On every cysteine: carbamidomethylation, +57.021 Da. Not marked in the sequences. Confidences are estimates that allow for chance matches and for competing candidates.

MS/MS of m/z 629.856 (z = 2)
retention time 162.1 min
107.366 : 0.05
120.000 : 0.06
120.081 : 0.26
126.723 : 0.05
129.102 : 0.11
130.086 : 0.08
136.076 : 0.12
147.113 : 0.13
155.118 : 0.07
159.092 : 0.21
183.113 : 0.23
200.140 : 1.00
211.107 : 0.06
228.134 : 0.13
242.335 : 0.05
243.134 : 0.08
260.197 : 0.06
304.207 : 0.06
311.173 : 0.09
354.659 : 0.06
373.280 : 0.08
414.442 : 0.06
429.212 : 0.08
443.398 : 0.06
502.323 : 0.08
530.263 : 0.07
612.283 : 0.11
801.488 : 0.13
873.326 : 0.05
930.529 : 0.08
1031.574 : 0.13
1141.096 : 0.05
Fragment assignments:
a2	200.140
immonium W	159.092
y6	801.488
b2	228.134
y8	1031.574
y1	147.113
y1-H2O	129.102
b3-H2O	311.173
int(IE)	243.134
y7	930.529
int(EWI)	429.212
y1-NH3	130.086
y4	502.323
y3	373.280
int(LTEW)	530.263
y2	260.197
b2-NH3	211.107
Sequence: NLTEWIEILK 99%
Modified residues: none
Theoretical neutral mass: 1257.6969 Da
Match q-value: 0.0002
From protein: Importin-7 (IPO7, O95373)
Residues: 224-233
Organism: Homo sapiens
Precursor neutral mass: 1257.697 Da
Order taken from the database: N1-L2, W5-I6

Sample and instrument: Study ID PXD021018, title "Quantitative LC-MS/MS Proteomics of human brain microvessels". The biological material was derived from Homo sapiens. The sample: material: brain microvessels; extract: tryptic peptides (FASP). Proteins were cut into peptides with trypsin. These are HCD spectra acquired on Q Exactive HF.